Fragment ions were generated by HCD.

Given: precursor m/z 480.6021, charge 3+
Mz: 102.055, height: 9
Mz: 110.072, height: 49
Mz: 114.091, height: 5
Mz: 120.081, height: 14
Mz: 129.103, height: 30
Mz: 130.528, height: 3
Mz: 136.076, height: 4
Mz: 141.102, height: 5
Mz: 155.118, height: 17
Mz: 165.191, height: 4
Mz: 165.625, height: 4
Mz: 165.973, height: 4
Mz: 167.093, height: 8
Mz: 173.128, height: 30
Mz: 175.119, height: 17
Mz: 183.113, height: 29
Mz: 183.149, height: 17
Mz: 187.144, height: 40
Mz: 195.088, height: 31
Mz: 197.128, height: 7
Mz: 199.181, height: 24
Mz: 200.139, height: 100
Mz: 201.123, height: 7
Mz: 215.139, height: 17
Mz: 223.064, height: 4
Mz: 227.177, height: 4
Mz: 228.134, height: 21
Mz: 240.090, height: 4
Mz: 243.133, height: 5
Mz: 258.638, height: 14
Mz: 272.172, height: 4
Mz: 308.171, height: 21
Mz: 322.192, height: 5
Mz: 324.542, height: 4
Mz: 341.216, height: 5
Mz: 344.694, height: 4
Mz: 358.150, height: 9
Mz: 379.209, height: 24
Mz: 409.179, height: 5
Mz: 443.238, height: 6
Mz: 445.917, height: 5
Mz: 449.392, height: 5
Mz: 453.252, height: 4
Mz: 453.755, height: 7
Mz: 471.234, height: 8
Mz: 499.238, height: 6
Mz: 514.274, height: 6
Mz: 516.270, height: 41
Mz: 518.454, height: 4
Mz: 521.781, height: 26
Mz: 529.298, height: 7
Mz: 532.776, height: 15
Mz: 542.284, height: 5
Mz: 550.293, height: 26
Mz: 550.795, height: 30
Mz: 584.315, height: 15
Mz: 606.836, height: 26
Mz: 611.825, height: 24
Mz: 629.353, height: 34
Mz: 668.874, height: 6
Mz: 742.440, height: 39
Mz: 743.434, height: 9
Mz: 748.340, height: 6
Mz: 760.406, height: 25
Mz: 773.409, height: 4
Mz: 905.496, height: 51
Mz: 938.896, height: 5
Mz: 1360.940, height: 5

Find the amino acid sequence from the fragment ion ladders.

For the precursor at m/z 480.6021 in charge state 3+, the neutral mass is 1438.784 Da.

The y ladder begins at 19.018 (water plus a proton) and is read from the C-terminus:
y1 175.119: +156.101 = R
y2 322.192: +147.073 = F
y3 379.209: +57.017 = G
y4 516.270: +137.061 = H
y5 629.353: +113.083 = L/I
y6 742.440: +113.087 = L/I
y7 905.496: +163.056 = Y
Taking the last y ion from MH+ leaves 534.30 = unidentified residues

Reading the b ions from the N-terminus, with a proton (1.007) as the start:
b2 228.134: +227.127 = a gap, perhaps A + R, or L/I + N, or Q + V
b3 341.216: +113.082 = L/I

Given the precursor mass, the b ion at 341.216 and the y ion at 905.496 break bonds that are 194.09 apart: a gap, perhaps G + H, or P + P

That gives [gap 227.127]L[gap 194.09]YLLHGFR; these steps do not settle the rest. L is written for L/I.

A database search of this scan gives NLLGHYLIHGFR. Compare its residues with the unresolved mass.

227.127 = NL (calculated 227.127)
194.09 = GH (calculated 194.080)
The peptide's calculated mass is 1438.783 Da.

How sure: near certain, 99%
Ion assignments: y1 175.119; y2 322.192; y3 379.209; y4 516.270; y4^2+ 258.638; y5 629.353; y6 742.440; y7 905.496; y7^2+ 453.252; y8^2+ 521.781; y9^2+ 550.293; y10^2+ 606.836; b2 228.134; b3 341.216; y4-NH3 499.238; b10-H2O^2+ 550.795; a2 200.139; internal GH-CO 167.093; internal GH 195.088; internal LL-CO 199.181; internal LL 227.177; internal LGH 308.171; internal GHY 358.150; internal LGHY 471.234; immonium H 110.072; immonium F 120.081; immonium Y 136.076